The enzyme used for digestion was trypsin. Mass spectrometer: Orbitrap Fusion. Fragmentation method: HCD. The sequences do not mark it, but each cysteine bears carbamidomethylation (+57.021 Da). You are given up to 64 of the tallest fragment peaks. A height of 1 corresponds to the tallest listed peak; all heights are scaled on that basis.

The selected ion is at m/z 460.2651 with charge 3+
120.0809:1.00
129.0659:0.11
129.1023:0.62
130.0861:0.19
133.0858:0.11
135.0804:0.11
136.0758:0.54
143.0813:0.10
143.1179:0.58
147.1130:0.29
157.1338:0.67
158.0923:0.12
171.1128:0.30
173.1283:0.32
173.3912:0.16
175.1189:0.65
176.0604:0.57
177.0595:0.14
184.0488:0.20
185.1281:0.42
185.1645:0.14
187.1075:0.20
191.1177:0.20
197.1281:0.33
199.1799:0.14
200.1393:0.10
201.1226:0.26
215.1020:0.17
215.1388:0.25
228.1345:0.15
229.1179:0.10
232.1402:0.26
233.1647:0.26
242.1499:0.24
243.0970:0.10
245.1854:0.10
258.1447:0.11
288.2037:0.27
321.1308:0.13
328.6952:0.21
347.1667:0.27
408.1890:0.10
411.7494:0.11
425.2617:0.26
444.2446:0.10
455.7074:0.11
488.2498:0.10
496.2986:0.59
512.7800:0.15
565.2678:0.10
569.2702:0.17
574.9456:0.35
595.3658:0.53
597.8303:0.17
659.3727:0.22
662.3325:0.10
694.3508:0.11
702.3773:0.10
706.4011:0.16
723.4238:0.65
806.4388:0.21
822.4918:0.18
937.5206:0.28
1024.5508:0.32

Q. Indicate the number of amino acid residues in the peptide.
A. Its length is 13 residues.

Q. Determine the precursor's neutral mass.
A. The expression (m/z − 1.00728) × 3 evaluates to 1377.773 Da.

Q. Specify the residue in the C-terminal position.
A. Arginine, symbol R.

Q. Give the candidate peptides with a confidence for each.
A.
- LAGLSDVQVAHLR, 99%

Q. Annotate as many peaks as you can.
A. 175.1189: y1 +R, 288.2037: y2 +L, 425.2617: y3 +H, 496.2986: y4 +A, 595.3658: y5 +V, 723.4238: y6 +Q, 822.4918: y7 +V, 411.7494: y7++, 937.5206: y8 +D, 1024.5508: y9 +S, 512.7800: y9++, 597.8303: y11++ +GL, 185.1281: b2 +LA, 242.1499: b3 +G, 158.0923: y1-NH3, 706.4011: y6-NH3, 157.1338: a2, 258.1447: GLS internal

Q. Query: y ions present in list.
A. y1, y2, y3, y4, y5, y6, y7, y8, y9 and y11.

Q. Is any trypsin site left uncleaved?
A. Count: 0.